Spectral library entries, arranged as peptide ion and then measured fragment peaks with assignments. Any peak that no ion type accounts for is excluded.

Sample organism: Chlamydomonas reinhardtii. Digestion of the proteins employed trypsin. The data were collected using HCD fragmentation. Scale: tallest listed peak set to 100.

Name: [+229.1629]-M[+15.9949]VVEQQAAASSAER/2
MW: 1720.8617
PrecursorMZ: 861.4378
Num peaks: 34
158.092 1 y1-NH3
175.119 11 y1
230.170 12 cleaved tag
287.134 1 y2-NH3
358.171 1 y3-NH3
375.197 1 y3
377.205 5 b1
412.275 8 b2-CH4SO
462.230 1 y4
476.273 2 b2
511.343 8 b3-CH4SO
532.235 1 y5-NH3
549.262 2 y5
575.340 2 b3
620.299 2 y6
640.386 7 b4-CH4SO
691.336 3 y7
704.383 2 b4
762.373 5 y8
768.443 4 b5-CH4SO
814.433 1 b5-H2O
829.437 100 p-CH4SO(2+)
873.404 1 y9-NH3
890.431 4 y9
896.501 4 b6-CH4SO
967.539 4 b7-CH4SO
1001.459 2 y10-NH3
1018.489 7 y10
1038.574 4 b8-CH4SO
1109.611 3 b9-CH4SO
1129.520 1 y11-H2O
1147.531 9 y11
1246.600 10 y12
1345.668 8 y13
Match probability: 99%

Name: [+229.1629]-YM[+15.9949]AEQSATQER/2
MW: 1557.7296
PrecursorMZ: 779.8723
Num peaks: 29
112.087 2 Imm-R-NH3
158.092 3 y1-NH3
175.118 12 y1
230.169 17 cleaved tag
287.133 2 y2-NH3
365.237 27 a1
393.232 9 b1
432.219 2 y3
476.270 2 b2-CH4SO
516.239 2 y4-NH3
533.265 2 y4
540.267 2 b2
547.306 3 b3-CH4SO
604.304 3 y5
676.348 6 b4-CH4SO
691.336 4 y6
740.348 2 b4
747.870 100 p-CH4SO(2+)
804.407 4 b5-CH4SO
819.393 5 y7
891.439 5 b6-CH4SO
948.433 3 y8
955.437 2 b6
962.474 4 b7-CH4SO
1001.463 3 y9-H2O
1019.473 7 y9
1063.518 2 b8-CH4SO
1102.510 13 y10-CH4SO
1191.583 2 b9-CH4SO
Match probability: 99%

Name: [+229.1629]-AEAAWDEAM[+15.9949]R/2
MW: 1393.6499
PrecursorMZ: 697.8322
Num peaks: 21
112.087 4 Imm-R-NH3
158.092 8 y1-NH3
159.091 3 Imm-W
175.118 33 y1
230.169 50 cleaved tag
273.211 5 a1
301.206 5 b1
329.191 13 y3-CH4SO
402.253 5 a2
430.249 16 b2
458.233 25 y4-CH4SO
501.284 10 b3
572.321 25 b4
665.828 100 p-CH4SO(2+)
758.398 9 b5
830.374 3 y7-CH4SO
873.427 41 b6
901.412 11 y8-CH4SO
1002.471 12 b7
1030.454 4 y9-CH4SO
1073.510 3 b8
Match probability: 99%

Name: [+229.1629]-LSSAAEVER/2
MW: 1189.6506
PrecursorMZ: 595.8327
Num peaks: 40
112.086 9 Imm-R-NH3
157.108 2 y1-H2O
158.092 16 y1-NH3
175.118 100 y1
201.086 3 int AE
201.123 2 int EV-CO
229.117 3 int EV
230.112 2 int SAA
230.169 70 cleaved tag
286.150 1 y2-H2O
287.134 10 y2-NH3
304.160 9 y2
315.258 20 a1
317.144 2 int SSAA
343.252 19 b1
359.154 1 int SAAE
386.201 5 y3-NH3
402.288 2 a2
403.228 25 y3
430.284 8 b2
489.321 1 a3
499.307 2 b3-H2O
517.315 12 b3
560.356 6 a4
570.341 3 b4-H2O
586.825 8 p-H2O(2+)
588.353 27 b4
603.305 2 y5
631.396 3 a5
659.389 40 b5
674.344 7 y6
760.437 13 a6
761.376 8 y7
788.432 83 b6
848.407 40 y8
859.507 2 a7
869.492 2 b7-H2O
887.501 16 b7
988.553 2 a8
1016.544 12 b8
Match probability: 99%

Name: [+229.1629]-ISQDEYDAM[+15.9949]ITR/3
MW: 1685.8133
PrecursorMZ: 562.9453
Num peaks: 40
112.087 3 Imm-R-NH3
136.075 100 Imm-Y
158.092 9 y1-NH3
159.076 3 int DA-CO
175.118 44 y1
187.070 2 int DA
215.138 1 int IT
227.065 4 int DE-H2O
230.169 45 cleaved tag
245.076 7 int DE
251.101 3 int YD-CO
259.139 12 y2-NH3
276.165 10 y2
279.096 9 int YD
315.258 18 a1
343.252 39 b1
350.133 2 int YDA
372.222 3 y3-NH3
389.249 12 y3
402.288 3 a2
412.273 9 b2-H2O
430.284 25 b2
472.286 14 y4-CH4SO
530.348 7 a3
536.284 6 y4
540.332 6 b3-H2O
543.322 42 y5-CH4SO
558.342 20 b3
607.321 8 y5
656.342 13 b4-NH3
658.349 43 y6-CH4SO
673.368 69 b4
722.346 10 y6
774.415 12 a5
785.388 3 b5-NH3
802.410 25 b5
821.412 27 y7-CH4SO
885.410 1 y7
950.452 4 y8-CH4SO
1080.501 4 b7
Match probability: 99%

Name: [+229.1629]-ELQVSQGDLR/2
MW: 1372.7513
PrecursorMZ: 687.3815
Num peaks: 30
112.087 7 Imm-R-NH3
158.092 9 y1-NH3
175.118 37 y1
230.169 43 cleaved tag
242.149 2 int LQ
271.175 7 y2-NH3
288.202 100 y2
331.216 10 a1
359.211 23 b1
386.202 2 y3-NH3
388.144 2 int SQGD
443.224 3 y4-NH3
444.300 5 a2
472.295 16 b2
572.356 6 a3
600.353 36 b3
658.315 2 y6-NH3
671.428 5 a4
675.339 6 y6
678.375 3 p-H2O(2+)
678.865 2 p-NH3(2+)
699.419 16 b4
774.408 3 y7
786.454 7 b5
885.443 1 y8-NH3
902.466 3 y8
971.530 2 b7
1015.551 12 y9
1069.527 3 b8-NH3
1086.558 32 b8
Match probability: 99%